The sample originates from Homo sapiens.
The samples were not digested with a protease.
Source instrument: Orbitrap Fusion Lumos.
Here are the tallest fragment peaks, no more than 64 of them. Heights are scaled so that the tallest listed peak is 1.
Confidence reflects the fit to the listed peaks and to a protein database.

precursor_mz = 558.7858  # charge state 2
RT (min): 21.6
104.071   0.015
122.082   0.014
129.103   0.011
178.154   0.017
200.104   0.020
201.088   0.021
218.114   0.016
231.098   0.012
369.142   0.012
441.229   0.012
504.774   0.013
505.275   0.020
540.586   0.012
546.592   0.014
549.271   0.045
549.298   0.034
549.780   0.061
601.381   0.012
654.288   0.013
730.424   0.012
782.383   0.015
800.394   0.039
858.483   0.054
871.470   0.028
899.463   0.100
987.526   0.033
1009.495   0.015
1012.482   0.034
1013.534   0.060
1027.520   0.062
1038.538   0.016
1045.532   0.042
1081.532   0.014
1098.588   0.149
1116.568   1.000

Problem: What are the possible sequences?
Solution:
1. EEQERKVQA (prob. 0.99)

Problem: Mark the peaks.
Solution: 218.114 y2, 601.381 y5, 730.424 y6, 858.483 y7, 987.526 y8, 800.394 b6, 899.463 b7, 1027.520 b8, 200.104 y2-H2O, 201.088 y2-NH3, 369.142 b3-H2O, 654.288 b5-H2O, 782.383 b6-H2O, 441.229 b7-H2O 2+, 231.098 a2, 871.470 a7, 549.780 precursor-H2O 2+, 1116.568 precursor

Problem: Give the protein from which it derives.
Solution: mRNA export factor GLE1 (GLE1, Q53GS7), residues 152 to 160.

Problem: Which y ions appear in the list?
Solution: y2, y5, y6, y7 and y8.